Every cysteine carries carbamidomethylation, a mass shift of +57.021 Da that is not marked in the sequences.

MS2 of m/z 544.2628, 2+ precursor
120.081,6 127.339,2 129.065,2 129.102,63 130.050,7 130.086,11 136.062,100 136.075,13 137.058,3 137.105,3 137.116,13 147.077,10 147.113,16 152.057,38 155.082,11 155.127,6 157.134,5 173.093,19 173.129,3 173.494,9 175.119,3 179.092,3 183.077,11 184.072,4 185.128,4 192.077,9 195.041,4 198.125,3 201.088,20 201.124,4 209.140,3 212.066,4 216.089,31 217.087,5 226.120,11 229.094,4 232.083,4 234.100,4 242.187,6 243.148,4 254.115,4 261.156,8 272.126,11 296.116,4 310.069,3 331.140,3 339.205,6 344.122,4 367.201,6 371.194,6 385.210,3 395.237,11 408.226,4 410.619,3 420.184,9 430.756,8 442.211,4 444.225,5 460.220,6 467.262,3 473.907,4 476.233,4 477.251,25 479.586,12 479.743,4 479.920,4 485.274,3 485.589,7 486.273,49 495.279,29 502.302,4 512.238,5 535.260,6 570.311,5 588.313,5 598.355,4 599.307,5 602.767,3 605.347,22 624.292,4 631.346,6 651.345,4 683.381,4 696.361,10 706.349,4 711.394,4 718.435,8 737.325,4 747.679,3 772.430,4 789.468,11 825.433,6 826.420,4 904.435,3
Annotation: 147.113 y1 +K, 261.156 y2 +N, 408.226 y3 +F, 444.225 y7²⁺, 479.743 y8²⁺ +A, 201.088 b2 +EA, 272.126 b3 +A, 385.210 b4 +L, 129.102 y1-H2O, 130.086 y1-NH3, 243.148 y2-H2O, 477.251 y4-H3PO4, 605.347 y5-H3PO4, 789.468 y7-H3PO4, 395.237 y7-H3PO4²⁺, 430.756 y8-H3PO4²⁺, 183.077 b2-H2O, 254.115 b3-H2O, 367.201 b4-H2O, 173.093 a2, 495.279 precursor-H3PO4²⁺, 535.260 precursor-H2O²⁺, 120.081 imm F
Possible peptides:
* EAALKS[Phospho]FNK	0.99
Modified residues: phosphorylation on S6; Theoretical neutral mass: 1086.5111 Da; Cleavages seen: 7 of 8; Protein: NACHT, LRR and PYD domains-containing protein 2 (NLRP2, Q9NX02); Residues the ladder does not order: K5-S6

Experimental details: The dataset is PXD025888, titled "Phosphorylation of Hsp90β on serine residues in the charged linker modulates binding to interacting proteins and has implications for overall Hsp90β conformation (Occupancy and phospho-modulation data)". Sample origin: Homo sapiens. The spectra were recorded on Orbitrap Fusion.